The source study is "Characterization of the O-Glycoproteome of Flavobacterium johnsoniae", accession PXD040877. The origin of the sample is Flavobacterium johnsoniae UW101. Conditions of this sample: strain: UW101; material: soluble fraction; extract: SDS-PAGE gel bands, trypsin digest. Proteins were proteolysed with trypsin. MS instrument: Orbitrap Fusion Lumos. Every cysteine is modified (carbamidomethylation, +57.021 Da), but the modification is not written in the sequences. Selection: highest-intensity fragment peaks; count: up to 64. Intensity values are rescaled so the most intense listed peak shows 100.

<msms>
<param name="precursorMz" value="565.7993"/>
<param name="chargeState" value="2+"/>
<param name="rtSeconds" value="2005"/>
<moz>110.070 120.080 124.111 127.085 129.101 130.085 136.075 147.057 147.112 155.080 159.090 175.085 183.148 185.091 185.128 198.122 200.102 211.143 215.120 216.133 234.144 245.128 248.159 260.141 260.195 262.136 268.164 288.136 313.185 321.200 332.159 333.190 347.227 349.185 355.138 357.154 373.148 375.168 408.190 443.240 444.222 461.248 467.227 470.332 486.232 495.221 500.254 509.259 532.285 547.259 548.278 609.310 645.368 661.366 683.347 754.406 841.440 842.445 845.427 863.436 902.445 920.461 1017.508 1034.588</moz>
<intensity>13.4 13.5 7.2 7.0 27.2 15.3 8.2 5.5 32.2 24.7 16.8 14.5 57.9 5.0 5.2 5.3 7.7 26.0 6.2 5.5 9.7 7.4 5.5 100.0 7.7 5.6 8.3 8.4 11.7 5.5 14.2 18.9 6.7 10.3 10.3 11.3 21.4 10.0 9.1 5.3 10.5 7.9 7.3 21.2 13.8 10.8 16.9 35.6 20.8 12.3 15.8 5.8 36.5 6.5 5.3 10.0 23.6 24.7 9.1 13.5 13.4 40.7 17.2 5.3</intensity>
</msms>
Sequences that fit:
1) LPGW[Dioxidation]IAQWK | 90%
Molecular formula: C55H79N13O13
Precursor error: -7.1 ppm
Bonds covered: 8 of 8
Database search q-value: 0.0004
Organism: Flavobacterium johnsoniae
Precursor neutral mass: 1129.584 Da
Order not shown by the fragments: none
Ions assigned: 147.11 (y1) | 333.19 (y2) | 461.25 (y3) | 532.29 (y4) | 645.37 (y5) | 863.44 (y6) | 920.46 (y7) | 1017.51 (y8) | 509.26 (y8 2+) | 211.14 (b2) | 268.16 (b3) | 486.23 (b4) | 129.10 (y1-H2O) | 130.09 (y1-NH3) | 443.24 (y3-H2O) | 444.22 (y3-NH3) | 183.15 (a2) | 313.19 (int(IAQ)) | 373.15 (int(PGW[Dioxidation])) | 159.09 (Imm-W)